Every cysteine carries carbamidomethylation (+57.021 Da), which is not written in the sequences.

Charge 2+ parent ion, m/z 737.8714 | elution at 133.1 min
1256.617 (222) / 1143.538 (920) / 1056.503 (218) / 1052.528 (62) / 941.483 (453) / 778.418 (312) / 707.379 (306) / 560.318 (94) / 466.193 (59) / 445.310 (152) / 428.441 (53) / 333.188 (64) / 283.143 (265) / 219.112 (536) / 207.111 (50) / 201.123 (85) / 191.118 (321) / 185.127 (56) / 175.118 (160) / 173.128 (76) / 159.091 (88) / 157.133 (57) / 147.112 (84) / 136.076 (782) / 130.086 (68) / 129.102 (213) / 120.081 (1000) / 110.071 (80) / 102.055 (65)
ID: FAISDYAFNIASR
Reliability: 0.99
Could also be: none
Modified residues: none
Chemical formula: C68H99N17O20
Theoretical neutral mass: 1473.7252 Da
Error: +2.0 ppm
Intensity explained: 82%
Backbone bonds with an ion: 9 of 12
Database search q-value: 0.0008
Precursor neutral mass: 1473.728 Da
Specificity: one end was not made by the enzyme
Annotated peaks:
m/z 120.081: F immonium
m/z 136.076: Y immonium
m/z 157.133: int AI-CO
m/z 173.128: int IS-CO
m/z 175.118: y1
m/z 185.127: int AI
m/z 191.118: a2
m/z 201.123: int IS
m/z 219.112: b2
m/z 333.188: y3
m/z 560.318: y5
m/z 707.379: y6
m/z 778.418: y7
m/z 941.483: y8
m/z 1056.503: y9
m/z 1143.538: y10
m/z 1256.617: y11

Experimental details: The protein sample was treated with trypsin for digestion. Instrument: Q Exactive Plus.